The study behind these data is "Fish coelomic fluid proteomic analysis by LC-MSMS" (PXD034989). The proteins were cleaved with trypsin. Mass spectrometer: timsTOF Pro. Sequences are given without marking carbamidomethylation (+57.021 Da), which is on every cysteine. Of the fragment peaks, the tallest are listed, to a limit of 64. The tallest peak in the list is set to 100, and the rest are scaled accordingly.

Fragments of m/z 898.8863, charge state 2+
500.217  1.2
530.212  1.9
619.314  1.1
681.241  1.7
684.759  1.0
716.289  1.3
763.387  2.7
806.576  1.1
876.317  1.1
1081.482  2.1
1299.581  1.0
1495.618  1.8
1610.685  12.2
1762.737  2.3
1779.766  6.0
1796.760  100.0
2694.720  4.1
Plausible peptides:
1) WPSESECGTGSTLEEK [probable]
Precursor error: +0.5 ppm
Matched intensity: 86%
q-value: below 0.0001
Protein match: Complement component c3b, tandem duplicate 2 (LOC109047018, A0A8C2FSH7)
Location: 1696-1711
Neutral mass: 1795.758 Da
Order taken from the database: P2-E4, S5-E6, G8-T9, G10-K16
Peaks accounted for: y7+ (763.387); y10+ (1081.482); y15+ (1610.685); b4+ (500.217); b6+ (716.289); b7+ (876.317); y14-H2O+ (1495.618); precursor+ (1796.760)